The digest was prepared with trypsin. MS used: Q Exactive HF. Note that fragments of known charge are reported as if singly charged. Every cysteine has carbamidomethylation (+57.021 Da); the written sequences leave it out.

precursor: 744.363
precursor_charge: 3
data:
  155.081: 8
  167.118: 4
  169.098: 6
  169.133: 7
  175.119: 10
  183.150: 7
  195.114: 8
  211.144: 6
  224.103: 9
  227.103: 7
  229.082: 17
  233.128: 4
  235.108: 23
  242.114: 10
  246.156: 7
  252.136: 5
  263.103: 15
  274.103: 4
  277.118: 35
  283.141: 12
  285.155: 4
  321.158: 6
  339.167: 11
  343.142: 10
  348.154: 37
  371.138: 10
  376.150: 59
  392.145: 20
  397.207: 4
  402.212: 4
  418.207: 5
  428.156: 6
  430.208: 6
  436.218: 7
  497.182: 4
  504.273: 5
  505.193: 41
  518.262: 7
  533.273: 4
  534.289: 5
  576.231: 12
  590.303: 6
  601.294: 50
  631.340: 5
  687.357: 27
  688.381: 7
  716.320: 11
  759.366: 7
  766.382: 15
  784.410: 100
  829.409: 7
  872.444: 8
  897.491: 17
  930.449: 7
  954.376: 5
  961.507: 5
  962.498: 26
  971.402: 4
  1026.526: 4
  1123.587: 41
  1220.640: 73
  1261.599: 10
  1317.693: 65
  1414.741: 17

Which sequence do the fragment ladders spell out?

The precursor m/z of 744.363 at charge 3+ translates to a neutral mass of 2230.067 Da.

Stepping through the y ions from the C-terminus, beginning from water plus a proton (19.018):
y1 175.119: +156.101 = R
y2 246.156: +71.037 = A
y? 590.303: +344.147 = a gap of unknown composition
y? 687.357: +97.054 = P
y? 784.410: +97.053 = P
y? 897.491: +113.081 = L/I
y? 1026.526: +129.035 = E
y? 1123.587: +97.061 = P
y? 1220.640: +97.053 = P
y? 1317.693: +97.053 = P
y? 1414.741: +97.048 = P
From: last y ion; to: whole peptide (MH+); difference: 816.33 = a gap of unknown composition

Beginning at a proton (1.007), read the b ions from the N-terminus:
b2 229.082: +228.075 = tentatively M + P, or N + N, order unknown
b3 376.150: +147.068 = F
b4 505.193: +129.043 = E
b5 576.231: +71.038 = A

Joining the ladders at b 576.231 and y 1414.741: 241.11 = a gap of unknown composition

Partial sequence: <gap 228.075>FEA<gap 241.11>PPPPELPP<gap 344.147>AR. L stands for leucine or isoleucine, which have the same mass.

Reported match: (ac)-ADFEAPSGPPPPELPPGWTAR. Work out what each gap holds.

The gap of 228.075 is (ac)-AD, calculated 228.075.
The gap of 241.11 is PSG, calculated 241.106.
The gap of 344.147 is GWT, calculated 344.148.
Its calculated mass is 2230.069 Da, and the precursor gives 2230.067.

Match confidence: 99%
Fragment annotation: 155.081 [internal GP] | 167.118 [internal PP-CO] | 169.098 [internal AP] | 175.119 [y1] | 183.150 [internal LP-CO] | 195.114 [internal PP] | 211.144 [internal LP] | 224.103 [internal PSG-H2O] | 227.103 [internal PE] | 229.082 [b2] | 235.108 [internal DF-CO] | 242.114 [internal PSG] | 246.156 [y2] | 252.136 [internal GPP] | 263.103 [internal DF] | 277.118 [internal FE] | 339.167 [internal PSGP] | 348.154 [a3] | 376.150 [b3] | 392.145 [internal DFE] | 436.218 [internal PSGPP] | 505.193 [b4] | 518.262 [internal PPPPE] | 533.273 [internal PSGPPP] | 534.289 [internal PPPEL] | 576.231 [b5] | 590.303 [y5] | 631.340 [internal PPPPEL] | 687.357 [y6] | 784.410 [y7] | 897.491 [y8] | 1026.526 [y9] | 1123.587 [y10] | 1220.640 [y11] | 1317.693 [y12] | 1414.741 [y13]